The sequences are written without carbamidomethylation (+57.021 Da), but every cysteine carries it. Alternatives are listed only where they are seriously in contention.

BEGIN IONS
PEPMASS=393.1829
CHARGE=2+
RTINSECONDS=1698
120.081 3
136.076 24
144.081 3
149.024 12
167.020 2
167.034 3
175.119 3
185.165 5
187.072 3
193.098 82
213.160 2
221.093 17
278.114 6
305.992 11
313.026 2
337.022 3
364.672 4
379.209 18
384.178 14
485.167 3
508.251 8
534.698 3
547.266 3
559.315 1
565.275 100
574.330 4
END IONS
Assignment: GYGEGFR (firm)
Mods: none | Elemental formula: C35H48N10O11 | Precursor mass error: +1.1 ppm | Measured neutral mass: 784.351 Da
Annotated peaks: 120.081 [Imm-F], 136.076 [Imm-Y], 175.119 [y(1)], 187.072 [internal GE], 193.098 [a(2)], 221.093 [b(2)], 278.114 [b(3)], 364.672 [y(6)^2], 379.209 [y(3)], 384.178 [p-H2O^2], 508.251 [y(4)], 547.266 [y(5)-H2O], 565.275 [y(5)]

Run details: Organism(s): Homo sapiens. Precursor fragmentation: HCD.